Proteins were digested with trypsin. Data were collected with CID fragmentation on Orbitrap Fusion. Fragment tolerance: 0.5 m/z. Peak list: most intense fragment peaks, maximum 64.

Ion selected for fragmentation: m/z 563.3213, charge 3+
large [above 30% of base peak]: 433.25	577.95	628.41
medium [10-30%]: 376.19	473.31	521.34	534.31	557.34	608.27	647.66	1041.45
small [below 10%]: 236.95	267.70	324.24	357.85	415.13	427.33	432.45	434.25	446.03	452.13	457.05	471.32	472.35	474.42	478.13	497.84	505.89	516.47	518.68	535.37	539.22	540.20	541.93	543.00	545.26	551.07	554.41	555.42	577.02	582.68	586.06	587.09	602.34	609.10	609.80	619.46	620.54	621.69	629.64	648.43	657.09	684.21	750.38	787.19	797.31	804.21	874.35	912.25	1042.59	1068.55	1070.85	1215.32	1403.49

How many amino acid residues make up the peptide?
It has 11 residues.

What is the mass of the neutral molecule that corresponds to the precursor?
Neutral mass = 3 × (m/z − 1.00728) = 1686.942 Da.

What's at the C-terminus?
Lysine, i.e. K.

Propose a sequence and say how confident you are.
(tmt)-IPEDLDEITGK(tmt) (high)

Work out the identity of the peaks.
376.19: y1
433.25: y2
534.31: y3
267.70: y3^2
324.24: y4^2
797.31: b5
1041.45: b7
521.34: b7^2
577.95: b8^2
628.41: b9^2
647.66: b10-H2O^2
557.34: prec-H2O^3
434.25: y2 13C
535.37: y3 13C
1042.59: b7 13C

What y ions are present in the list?
y1, y2, y3 and y4.

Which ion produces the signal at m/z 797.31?
That peak, m/z 797.31, is b5: the first 5 residues (IPEDL), charge 1+.

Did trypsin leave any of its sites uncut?
Zero.

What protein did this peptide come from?
MORC family CW-type zinc finger protein 3 (MORC3, Q14149), residues 221 to 231.